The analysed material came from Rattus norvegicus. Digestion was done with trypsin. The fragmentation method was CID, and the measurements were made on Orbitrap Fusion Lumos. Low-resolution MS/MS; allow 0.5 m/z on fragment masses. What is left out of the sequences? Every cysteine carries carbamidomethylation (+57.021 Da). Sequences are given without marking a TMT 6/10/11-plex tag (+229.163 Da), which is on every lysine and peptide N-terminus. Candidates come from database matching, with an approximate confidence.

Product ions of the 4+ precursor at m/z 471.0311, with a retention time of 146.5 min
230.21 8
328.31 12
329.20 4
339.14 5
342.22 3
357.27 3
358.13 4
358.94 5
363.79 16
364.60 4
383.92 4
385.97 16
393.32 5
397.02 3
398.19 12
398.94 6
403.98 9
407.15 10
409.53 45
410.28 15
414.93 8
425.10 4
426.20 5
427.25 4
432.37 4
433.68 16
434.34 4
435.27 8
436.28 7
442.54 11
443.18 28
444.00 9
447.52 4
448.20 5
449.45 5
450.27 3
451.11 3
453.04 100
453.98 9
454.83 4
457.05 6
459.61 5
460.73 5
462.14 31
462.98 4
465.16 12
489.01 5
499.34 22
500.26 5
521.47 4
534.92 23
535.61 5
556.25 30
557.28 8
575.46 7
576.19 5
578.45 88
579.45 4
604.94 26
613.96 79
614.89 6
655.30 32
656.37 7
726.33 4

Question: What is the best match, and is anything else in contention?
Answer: {"VVAGVASALAHKYH": "99%"}

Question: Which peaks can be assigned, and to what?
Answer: 328.31 = b5^2; 363.79 = b6^2; 385.97 = y8^3; 407.15 = b7^2 or y4^2; 409.53 = y9^3; 499.34 = b3 or b9^2; 534.92 = y7^2 or b10^2; 556.25 = b4; 557.28 = b4 isotope; 578.45 = y8^2; 604.94 = y9-18^2; 613.96 = y9^2; 655.30 = b5; 656.37 = b5 isotope; 726.33 = b6

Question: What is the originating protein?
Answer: Hemoglobin subunit beta-2 (P11517), residues 134 to 147; the same sequence is also encoded elsewhere (other genes: 4).

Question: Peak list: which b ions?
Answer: b4, b5 and b6.

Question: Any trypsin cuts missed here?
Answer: The enzyme failed to cut after K12, giving a count of 1.